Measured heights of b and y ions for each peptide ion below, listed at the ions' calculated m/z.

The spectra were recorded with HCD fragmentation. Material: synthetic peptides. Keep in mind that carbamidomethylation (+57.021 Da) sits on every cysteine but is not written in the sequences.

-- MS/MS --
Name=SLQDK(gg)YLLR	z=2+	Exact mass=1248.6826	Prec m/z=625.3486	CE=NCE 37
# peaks
    175.119	60.0 y1
    201.123	25.0 b2
    288.203	44.0 y2
    329.182	4.0 b3
    401.287	48.0 y3
    403.748	3.0 y5^2
    444.209	2.0 b4
    525.291	2.0 y7^2
    564.350	81.0 y4
    581.833	1.0 y8^2
    806.488	69.0 y5
    921.515	100.0 y6
    1049.574	92.0 y7
    1162.658	1.0 y8

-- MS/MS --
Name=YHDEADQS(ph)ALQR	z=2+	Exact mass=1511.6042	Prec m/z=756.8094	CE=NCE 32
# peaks
    175.119	12.0 y1
    301.130	100.0 b2
    303.178	7.0 y2
    416.156	25.0 b3
    416.262	6.0 y3
    487.299	12.0 y4
    545.199	11.0 b4
    616.236	8.0 b5
    654.297	1.0 y5
    675.278	18.0 y11^2
    731.263	11.0 b6
    782.356	3.0 y6
    859.322	3.0 b7
    897.383	5.0 y7
    968.420	6.0 y8
    1097.462	11.0 y9
    1212.489	20.0 y10

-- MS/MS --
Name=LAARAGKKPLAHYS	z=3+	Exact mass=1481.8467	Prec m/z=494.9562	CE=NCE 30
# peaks
    106.050	2.2 y1
    185.128	9.0 b2
    269.113	23.6 y2
    334.714	1.1 b7^2
    344.177	46.1 y6^2
    398.761	67.4 b8^2
    406.172	11.2 y3
    408.224	9.0 y7^2
    412.267	3.4 b4
    447.288	4.5 b9^2
    477.209	9.0 y4
    503.830	3.4 b10^2
    539.348	6.7 b11^2
    540.325	3.4 b6
    590.293	5.6 y5
    607.878	100.0 b12^2
    649.870	11.2 y12^2
    668.420	50.6 b7
    685.389	22.5 y13^2
    687.346	55.1 y6
    796.515	25.9 b8
    815.441	3.4 y7